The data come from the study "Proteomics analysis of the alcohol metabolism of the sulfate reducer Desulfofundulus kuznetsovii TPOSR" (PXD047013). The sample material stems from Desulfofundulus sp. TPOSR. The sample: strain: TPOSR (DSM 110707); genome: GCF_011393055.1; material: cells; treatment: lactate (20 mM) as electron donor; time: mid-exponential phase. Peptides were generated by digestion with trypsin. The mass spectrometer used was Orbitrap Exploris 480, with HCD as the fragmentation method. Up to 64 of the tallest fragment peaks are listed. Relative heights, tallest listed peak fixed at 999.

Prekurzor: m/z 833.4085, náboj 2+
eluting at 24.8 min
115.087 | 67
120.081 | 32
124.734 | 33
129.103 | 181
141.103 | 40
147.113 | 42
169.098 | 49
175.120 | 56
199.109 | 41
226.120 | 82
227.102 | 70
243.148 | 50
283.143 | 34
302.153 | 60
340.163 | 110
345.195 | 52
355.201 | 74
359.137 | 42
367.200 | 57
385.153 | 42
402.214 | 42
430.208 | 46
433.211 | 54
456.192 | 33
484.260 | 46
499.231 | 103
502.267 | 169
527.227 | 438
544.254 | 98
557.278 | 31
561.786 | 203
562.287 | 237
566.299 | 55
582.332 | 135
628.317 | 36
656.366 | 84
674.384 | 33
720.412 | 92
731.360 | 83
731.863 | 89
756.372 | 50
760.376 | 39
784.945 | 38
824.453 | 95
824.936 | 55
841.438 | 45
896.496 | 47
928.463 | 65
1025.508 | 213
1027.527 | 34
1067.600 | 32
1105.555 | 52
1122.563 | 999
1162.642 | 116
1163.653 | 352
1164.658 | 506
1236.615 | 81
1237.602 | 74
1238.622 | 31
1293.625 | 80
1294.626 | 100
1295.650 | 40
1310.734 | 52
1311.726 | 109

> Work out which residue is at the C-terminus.
Lysine (K)

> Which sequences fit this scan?
FGPAGNPPSFQAQGYK
Posterior probability: 99%

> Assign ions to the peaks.
120.081	imm(F)
129.103	y1-H2O
147.113	y1
226.120	internal GPA
283.143	internal GPAG
302.153	b3
340.163	internal PAGN
367.200	y3
402.214	a5
430.208	b5
527.227	b6-NH3
544.254	b6
557.278	internal PPSFQ
561.786	y10(2+)
562.287	y10(2+) M+1
566.299	y5
628.317	internal PPSFQA
731.360	y14(2+)
731.863	y14(2+) M+1
928.463	y8
1025.508	y9
1122.563	y10
1236.615	y11
1293.625	y12
1294.626	y12 M+1

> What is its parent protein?
Deoxyribonuclease-4 (SAMN02745219_03045, A0A1M6L4C7, Desulfofundulus thermosubterraneus), residues 5 to 20.

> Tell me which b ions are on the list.
b3, b5 and b6.